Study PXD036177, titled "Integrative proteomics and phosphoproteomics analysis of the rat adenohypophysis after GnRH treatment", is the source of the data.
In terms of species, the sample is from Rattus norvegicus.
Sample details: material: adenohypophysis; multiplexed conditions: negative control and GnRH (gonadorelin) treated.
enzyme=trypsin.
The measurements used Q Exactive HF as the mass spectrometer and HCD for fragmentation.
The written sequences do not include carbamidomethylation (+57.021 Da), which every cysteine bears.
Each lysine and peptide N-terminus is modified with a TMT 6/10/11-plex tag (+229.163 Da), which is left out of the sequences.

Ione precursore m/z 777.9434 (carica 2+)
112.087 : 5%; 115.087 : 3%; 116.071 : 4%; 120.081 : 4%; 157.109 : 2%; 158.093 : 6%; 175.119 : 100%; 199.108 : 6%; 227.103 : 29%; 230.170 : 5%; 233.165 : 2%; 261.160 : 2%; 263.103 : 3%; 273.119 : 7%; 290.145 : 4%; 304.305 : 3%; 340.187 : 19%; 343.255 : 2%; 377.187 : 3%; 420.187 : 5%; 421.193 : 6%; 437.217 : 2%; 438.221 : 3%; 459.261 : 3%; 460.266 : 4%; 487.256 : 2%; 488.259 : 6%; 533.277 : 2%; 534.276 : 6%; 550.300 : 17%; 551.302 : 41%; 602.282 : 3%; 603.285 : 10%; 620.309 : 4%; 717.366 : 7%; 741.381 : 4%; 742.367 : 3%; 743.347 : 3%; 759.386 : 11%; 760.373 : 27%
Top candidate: YWLMLDQK (prob. 0.60)
Interpreted peaks:
112.087 : 5% [?]; 115.087 : 3% [?]; 116.071 : 4% [?]; 120.081 : 4% [?]; 157.109 : 2% [?]; 158.093 : 6% [?]; 175.119 : 100% [?]; 199.108 : 6% [?]; 227.103 : 29% [?]; 230.170 : 5% [cleaved tag]; 233.165 : 2% [?]; 261.160 : 2% [?]; 263.103 : 3% [?]; 273.119 : 7% [?]; 290.145 : 4% [?]; 304.305 : 3% [?]; 340.187 : 19% [?]; 343.255 : 2% [?]; 377.187 : 3% [?]; 420.187 : 5% [?]; 421.193 : 6% [?]; 437.217 : 2% [?]; 438.221 : 3% [?]; 459.261 : 3% [?]; 460.266 : 4% [?]; 487.256 : 2% [?]; 488.259 : 6% [?]; 533.277 : 2% [?]; 534.276 : 6% [?]; 550.300 : 17% [?]; 551.302 : 41% [?]; 602.282 : 3% [?]; 603.285 : 10% [?]; 620.309 : 4% [?]; 717.366 : 7% [?]; 741.381 : 4% [?]; 742.367 : 3% [?]; 743.347 : 3% [?]; 759.386 : 11% [?]; 760.373 : 27% [?]